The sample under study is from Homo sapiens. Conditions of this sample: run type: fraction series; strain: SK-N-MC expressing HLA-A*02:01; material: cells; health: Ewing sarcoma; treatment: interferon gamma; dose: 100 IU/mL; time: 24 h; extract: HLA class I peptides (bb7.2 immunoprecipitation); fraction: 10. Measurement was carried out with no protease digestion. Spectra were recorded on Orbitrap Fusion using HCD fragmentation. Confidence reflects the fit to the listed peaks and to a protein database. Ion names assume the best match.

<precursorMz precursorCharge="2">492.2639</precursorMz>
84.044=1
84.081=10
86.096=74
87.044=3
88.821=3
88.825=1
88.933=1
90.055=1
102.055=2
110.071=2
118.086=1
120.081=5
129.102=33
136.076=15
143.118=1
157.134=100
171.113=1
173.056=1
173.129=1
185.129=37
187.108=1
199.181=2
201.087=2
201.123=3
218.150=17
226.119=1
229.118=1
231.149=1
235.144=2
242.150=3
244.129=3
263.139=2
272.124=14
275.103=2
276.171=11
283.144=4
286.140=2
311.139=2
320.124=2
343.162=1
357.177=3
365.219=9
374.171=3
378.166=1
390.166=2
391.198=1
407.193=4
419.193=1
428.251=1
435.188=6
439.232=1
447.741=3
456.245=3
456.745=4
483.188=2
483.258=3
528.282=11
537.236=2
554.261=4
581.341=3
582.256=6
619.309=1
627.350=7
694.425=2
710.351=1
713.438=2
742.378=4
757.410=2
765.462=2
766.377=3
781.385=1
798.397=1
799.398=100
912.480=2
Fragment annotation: immonium K-NH3 (84.081); immonium L/I (86.096); y1 (90.055); immonium F (120.081); immonium Y (136.076); int IG-CO (143.118); a2 (157.134); int IG (171.113); int GD (173.056); b2 (185.129); y2-NH3 (201.123); y2 (218.150); int VY-CO (235.144); b3 (242.150); int VY (263.139); int GDV (272.124); int FK (276.171); int YF-CO (283.144); int IGD (286.140); int YF (311.139); b4 (357.177); y3 (365.219); int DVY (378.166); y7-H2O 2+ (391.198); a5 (428.251); int GDVY (435.188); int YFK (439.232); b8 2+ (447.741); b5 (456.245); y8 2+ (456.745); prec-H2O 2+ (483.258); y4 (528.282); b6 (619.309); y5 (627.350); y6 (742.378); b7 (766.377); y7-H2O (781.385); y7 (799.398); y8 (912.480)
Best hit: AIGDVYFKA 0.99
Chemical formula: C47H70N10O13; Intensity explained: 83%; Backbone bonds with an ion: 8 of 8; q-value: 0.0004; Precursor neutral mass: 982.513 Da